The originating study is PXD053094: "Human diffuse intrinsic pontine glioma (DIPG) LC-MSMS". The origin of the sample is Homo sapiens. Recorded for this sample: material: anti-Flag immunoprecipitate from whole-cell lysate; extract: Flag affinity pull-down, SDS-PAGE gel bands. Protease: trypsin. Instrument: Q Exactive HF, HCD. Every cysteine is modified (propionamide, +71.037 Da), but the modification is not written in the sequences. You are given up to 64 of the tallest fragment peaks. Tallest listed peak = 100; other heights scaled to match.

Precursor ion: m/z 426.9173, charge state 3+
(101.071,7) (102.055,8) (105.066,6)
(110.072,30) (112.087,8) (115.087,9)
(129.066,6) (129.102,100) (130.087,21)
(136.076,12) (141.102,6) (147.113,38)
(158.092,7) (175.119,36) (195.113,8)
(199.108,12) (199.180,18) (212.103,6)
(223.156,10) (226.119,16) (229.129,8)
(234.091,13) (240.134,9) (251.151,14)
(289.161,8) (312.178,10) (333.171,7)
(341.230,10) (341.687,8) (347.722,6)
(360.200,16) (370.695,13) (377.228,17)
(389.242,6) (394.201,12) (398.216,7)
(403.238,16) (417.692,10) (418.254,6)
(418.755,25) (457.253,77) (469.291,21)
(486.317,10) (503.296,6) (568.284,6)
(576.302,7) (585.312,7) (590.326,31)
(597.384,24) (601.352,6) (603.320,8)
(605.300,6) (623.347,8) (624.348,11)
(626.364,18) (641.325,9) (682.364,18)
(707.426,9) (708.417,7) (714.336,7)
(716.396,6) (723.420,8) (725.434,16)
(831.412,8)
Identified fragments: 175.119 (y1 +R), 289.161 (y3 +GG), 360.200 (y4 +A), 457.253 (y5 +P), 229.129 (y5^2), 585.312 (y6 +Q), 682.364 (y7 +P), 341.687 (y7^2), 341.230 (b3 +RAI), 469.291 (b4 +Q), 597.384 (b5 +K), 347.722 (b6^2 +P), 158.092 (y1-NH3), 568.284 (y6-NH3), 333.171 (y7-NH3^2), 403.238 (b7-NH3^2), 226.119 (internal-PAG), 101.071 (immonium Q), 112.087 (immonium R-NH3)
Proposed sequence: RAIQKPQPAGGR
Estimated confidence: 99%
Formula: C54H95N21O15; Calculated mass: 1277.7317 Da; Share of listed intensity explained: 33%; Backbone bonds with an ion: 8 of 11; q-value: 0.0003; Observed mass: 1277.730 Da